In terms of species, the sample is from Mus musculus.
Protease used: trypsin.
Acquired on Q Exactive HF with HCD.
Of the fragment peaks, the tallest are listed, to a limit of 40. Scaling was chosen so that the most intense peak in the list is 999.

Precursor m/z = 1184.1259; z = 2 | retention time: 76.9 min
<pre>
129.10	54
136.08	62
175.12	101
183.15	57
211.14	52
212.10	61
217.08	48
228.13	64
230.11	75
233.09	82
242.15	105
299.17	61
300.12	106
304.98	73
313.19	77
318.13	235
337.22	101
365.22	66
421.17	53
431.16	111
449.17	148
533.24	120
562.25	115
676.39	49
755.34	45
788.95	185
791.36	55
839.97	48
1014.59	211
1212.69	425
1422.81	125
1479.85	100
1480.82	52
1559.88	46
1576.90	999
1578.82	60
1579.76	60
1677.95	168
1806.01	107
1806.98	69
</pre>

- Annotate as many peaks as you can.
  175.12 is y1; 676.39 is y6; 1014.59 is y9; 1212.69 is y11; 1422.81 is y13; 1479.85 is y14; 1576.90 is y15; 788.95 is y15(2+); 1677.95 is y16; 1806.01 is y17; 217.08 is b2; 318.13 is b3; 449.17 is b4; 562.25 is b5; 791.36 is b7; 1559.88 is y15-NH3; 300.12 is b3-H2O; 431.16 is b4-H2O; 421.17 is a4; 183.15 is internal PL-CO; 211.14 is internal PL; 212.10 is internal QT-H2O; 230.11 is internal QT; 233.09 is internal TM; 242.15 is internal IQ; 365.22 is internal PGPL

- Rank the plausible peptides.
  TDTMIQTPGPLPTPQLTSTVLR
Assignment confidence: very high

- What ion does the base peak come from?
  m/z 1576.90 is y15: the last 15 residues (PGPLPTPQLTSTVLR), charge 1+.